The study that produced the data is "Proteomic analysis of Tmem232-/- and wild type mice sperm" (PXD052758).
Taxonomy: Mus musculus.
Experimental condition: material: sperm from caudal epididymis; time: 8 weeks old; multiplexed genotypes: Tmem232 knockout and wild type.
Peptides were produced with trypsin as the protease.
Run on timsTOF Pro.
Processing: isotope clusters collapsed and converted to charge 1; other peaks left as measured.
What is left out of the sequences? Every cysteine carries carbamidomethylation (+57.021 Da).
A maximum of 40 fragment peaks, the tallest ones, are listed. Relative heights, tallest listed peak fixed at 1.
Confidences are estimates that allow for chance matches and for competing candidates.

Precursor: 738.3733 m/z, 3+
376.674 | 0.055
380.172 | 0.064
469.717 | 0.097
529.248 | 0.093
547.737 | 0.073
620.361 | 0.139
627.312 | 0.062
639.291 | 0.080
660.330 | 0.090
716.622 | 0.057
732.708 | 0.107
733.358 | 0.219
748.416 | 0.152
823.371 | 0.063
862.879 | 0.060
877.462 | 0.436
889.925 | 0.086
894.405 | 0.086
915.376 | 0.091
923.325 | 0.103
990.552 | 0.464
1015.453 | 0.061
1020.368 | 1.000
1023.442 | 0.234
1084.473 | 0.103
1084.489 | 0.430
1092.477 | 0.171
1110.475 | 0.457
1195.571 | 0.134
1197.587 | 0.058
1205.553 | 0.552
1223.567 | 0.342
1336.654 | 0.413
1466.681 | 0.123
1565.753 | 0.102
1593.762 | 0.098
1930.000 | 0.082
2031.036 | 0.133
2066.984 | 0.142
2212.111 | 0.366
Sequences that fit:
* LRDHDDAAESLIEQTTALSK (confident)
Mods: none | Matched intensity: 58% | Bonds covered: 10 of 19 | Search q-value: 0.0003 | Protein's organism: Mus musculus | Measured neutral mass: 2212.098 Da | Order taken from the database: L1-D6, T15-S19
Annotated peaks: {"1205.553": "b11-H2O", "990.552": "y9", "1110.475": "b10", "877.462": "y8", "1336.654": "b12", "1223.567": "b11", "1023.442": "b9", "733.358": "b13 2+", "1092.477": "b10-H2O", "748.416": "y7", "2066.984": "b19", "620.361": "y6", "1195.571": "a11", "732.708": "parent-NH3 3+", "1565.753": "a14", "1593.762": "b14", "894.405": "b8", "889.925": "b16-NH3 2+", "823.371": "b7", "376.674": "b6 2+"}